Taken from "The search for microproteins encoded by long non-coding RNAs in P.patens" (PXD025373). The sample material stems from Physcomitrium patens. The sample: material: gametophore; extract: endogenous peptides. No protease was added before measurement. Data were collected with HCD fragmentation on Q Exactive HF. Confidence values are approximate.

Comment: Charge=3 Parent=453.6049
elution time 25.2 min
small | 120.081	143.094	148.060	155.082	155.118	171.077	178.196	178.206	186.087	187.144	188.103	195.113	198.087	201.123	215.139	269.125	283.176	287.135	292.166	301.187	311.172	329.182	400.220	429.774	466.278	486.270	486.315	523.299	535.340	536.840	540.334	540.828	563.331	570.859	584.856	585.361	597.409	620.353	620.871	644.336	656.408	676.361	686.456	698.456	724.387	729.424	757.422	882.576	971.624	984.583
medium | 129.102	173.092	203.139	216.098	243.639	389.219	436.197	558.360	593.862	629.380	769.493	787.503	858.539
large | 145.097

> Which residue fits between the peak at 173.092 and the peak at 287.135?
A residue mass of 114.043, that of asparagine (N), matches the observed gap of 114.043.

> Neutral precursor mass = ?
Neutral mass = 3 × (m/z − 1.00728) = 1357.793 Da.

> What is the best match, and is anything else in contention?
TANTIATKGKGILA
How sure: very strong

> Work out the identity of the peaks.
a2 = 145.097, b2-H2O = 155.082, b2 = 173.092, internal AN = 186.087, internal TI-CO = 187.144, internal NT-CO = 188.103, internal NT-H2O = 198.087, y2 = 203.139, internal TI = 215.139, internal NT = 216.098, b3-H2O = 269.125, internal ATK-H2O = 283.176, b3 = 287.135, internal ATK = 301.187, internal NTI-H2O = 311.172, internal NTI = 329.182, internal ANTI = 400.220, y9++ = 429.774, y10++ = 486.315, y11++ = 536.840, y6 = 558.360, y12-H2O++ = 584.856, y12-H2O++ isotope = 585.361, y12++ = 593.862, y13-NH3++ = 620.871, y13++ = 629.380, y7 = 686.456, y8-H2O = 769.493, y8 = 787.503, y9 = 858.539, y10 = 971.624

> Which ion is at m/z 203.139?
The identity of the m/z 203.139 peak is y2: the last 2 residues (LA), charge 1+.

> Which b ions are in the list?
b2 and b3.

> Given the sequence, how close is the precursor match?
Expected m/z 453.6049; deviation 0.0 ppm.